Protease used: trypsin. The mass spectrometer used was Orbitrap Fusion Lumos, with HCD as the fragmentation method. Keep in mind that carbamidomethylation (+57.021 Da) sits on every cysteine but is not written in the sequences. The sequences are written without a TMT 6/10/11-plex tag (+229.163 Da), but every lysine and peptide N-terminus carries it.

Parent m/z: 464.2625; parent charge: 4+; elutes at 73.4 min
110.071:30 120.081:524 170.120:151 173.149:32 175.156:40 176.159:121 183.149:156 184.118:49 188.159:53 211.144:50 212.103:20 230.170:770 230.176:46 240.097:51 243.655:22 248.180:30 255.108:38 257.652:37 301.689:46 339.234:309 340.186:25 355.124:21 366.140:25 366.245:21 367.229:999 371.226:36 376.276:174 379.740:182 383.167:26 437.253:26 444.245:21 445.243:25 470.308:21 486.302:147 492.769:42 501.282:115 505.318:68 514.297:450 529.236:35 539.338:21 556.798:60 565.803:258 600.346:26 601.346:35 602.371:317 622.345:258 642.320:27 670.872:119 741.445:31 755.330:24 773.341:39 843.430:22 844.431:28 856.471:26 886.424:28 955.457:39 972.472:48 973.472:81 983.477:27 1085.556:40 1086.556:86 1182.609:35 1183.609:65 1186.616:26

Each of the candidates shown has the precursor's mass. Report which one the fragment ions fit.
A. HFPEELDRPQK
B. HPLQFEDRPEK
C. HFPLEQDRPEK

C, which is HFPLEQDRPEK.

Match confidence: 99%
Ion assignments:
- 110.071: immonium H
- 120.081: immonium F
- 183.149: int(PL-CO)
- 184.118: b1++
- 211.144: int(PL)
- 230.170: cleaved tag
- 257.652: b2++
- 301.689: y3++
- 339.234: a1
- 340.186: int(PLE)
- 367.229: b1
- 371.226: y4-NH3++
- 376.276: y1
- 379.740: y4++
- 437.253: y5++
- 486.302: a2
- 492.769: y6-NH3++
- 501.282: y6++
- 505.318: y2
- 514.297: b2
- 529.236: int(EQDR)
- 556.798: y7-H2O++
- 565.803: y7++
- 602.371: y3
- 622.345: y8++
- 670.872: y9++
- 741.445: y4-NH3
- 856.471: y5-NH3